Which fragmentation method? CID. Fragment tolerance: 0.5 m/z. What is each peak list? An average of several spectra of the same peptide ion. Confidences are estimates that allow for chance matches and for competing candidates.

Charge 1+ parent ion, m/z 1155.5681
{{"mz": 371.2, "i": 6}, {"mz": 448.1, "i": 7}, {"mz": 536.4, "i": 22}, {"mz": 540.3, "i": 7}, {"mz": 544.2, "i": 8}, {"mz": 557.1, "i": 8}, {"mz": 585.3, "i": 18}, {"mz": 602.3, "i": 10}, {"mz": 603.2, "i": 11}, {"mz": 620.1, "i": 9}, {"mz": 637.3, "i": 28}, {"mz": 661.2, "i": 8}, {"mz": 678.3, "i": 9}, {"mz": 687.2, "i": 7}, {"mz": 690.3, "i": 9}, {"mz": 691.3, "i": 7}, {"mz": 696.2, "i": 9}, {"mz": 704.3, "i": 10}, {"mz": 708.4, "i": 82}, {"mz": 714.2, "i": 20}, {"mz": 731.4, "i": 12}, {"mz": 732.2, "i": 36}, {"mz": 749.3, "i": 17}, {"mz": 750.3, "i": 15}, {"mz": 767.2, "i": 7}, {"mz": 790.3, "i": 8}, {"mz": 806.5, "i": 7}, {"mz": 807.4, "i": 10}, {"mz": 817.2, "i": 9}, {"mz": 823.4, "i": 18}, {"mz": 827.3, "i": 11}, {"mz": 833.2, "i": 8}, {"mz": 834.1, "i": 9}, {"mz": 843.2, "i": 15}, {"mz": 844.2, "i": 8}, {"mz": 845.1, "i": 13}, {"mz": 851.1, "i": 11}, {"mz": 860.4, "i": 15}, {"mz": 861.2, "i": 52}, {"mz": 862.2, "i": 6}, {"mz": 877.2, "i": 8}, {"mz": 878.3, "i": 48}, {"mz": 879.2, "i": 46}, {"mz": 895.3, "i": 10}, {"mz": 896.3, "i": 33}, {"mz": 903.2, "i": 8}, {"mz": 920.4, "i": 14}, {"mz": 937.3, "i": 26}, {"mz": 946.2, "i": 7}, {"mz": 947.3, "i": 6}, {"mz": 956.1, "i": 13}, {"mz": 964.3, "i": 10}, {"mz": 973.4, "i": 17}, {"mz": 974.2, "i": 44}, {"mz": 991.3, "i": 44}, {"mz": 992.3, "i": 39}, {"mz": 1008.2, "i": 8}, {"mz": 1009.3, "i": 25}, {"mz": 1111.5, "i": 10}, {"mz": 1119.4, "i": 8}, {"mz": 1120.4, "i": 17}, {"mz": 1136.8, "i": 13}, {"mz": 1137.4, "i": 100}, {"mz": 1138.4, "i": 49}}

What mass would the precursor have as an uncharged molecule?
1154.561 Da, found by subtracting 1.00728 from the m/z and multiplying the difference by 1.

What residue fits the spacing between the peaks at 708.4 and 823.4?
Observed difference: 115.0. Matching residue: aspartate (D). Residue mass: 115.0.

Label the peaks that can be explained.
536.4 y_4
602.3 b_6-H2O
620.1 b_6
637.3 y_5
690.3 y_6-H2O
708.4 y_6
749.3 b_7-H2O
823.4 y_7
878.3 b_8-H2O
896.3 b_8
937.3 y_8
991.3 b_9-H2O
1009.3 b_9
1137.4 prec-H2O

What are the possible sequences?
FANDATFEIK, 0.99